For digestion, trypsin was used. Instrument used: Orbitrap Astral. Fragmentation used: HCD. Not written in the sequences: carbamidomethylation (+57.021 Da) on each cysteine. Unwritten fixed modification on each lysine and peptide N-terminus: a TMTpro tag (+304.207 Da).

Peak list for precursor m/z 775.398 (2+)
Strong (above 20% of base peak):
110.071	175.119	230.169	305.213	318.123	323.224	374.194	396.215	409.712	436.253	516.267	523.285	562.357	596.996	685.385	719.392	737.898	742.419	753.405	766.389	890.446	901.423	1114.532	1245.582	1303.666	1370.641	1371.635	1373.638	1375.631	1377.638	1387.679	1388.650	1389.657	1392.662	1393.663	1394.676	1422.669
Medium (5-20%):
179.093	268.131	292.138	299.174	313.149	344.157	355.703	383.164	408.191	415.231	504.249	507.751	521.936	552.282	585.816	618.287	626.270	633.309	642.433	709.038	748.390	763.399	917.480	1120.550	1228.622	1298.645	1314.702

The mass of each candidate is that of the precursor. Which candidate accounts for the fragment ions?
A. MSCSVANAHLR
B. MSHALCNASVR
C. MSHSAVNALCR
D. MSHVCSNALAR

C; MSHSAVNALCR.

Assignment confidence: 0.99
Matched peaks: 175.119: y1 | 633.309: y5 | 890.446: y8 | 1114.532: y10 | 436.253: b1 | 523.285: b2 | 409.712: b5++ | 917.480: b6 | 516.267: b7++ | 318.123: y2-NH3 | 507.751: b7-NH3++ | 766.389: prec-H2O++ | 383.164: internal SHSA | 110.071: Imm-H | 305.213: cleaved tag